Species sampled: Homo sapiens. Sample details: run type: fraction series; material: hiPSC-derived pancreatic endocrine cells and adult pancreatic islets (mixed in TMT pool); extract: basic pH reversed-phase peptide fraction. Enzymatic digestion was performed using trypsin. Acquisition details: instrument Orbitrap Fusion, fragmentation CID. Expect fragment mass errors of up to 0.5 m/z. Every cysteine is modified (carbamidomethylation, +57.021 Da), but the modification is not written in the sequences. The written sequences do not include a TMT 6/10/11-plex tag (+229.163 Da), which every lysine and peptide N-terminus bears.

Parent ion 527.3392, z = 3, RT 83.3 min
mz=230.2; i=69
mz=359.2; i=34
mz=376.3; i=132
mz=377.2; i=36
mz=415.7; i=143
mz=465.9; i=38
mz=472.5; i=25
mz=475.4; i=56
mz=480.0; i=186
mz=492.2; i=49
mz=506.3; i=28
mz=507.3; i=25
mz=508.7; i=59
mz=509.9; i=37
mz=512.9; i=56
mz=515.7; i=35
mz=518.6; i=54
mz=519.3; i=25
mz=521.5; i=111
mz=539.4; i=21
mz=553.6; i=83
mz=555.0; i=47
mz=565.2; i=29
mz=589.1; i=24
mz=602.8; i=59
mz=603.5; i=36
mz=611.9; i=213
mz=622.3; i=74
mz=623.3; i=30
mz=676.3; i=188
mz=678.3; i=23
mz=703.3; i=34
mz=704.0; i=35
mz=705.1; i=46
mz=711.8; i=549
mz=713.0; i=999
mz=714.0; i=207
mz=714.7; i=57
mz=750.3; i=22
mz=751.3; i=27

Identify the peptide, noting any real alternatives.
ELKEFVK (almost certain, 99%)

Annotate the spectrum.
b4(2+) 480.0, b3(2+) 415.7, y1 376.3, precursor-H2O(3+) 521.5, b5(2+) 553.6, y3 622.3, y2 475.4, y5(2+) 555.0, y1 M+1 377.2, b1 359.2, y3 M+1 623.3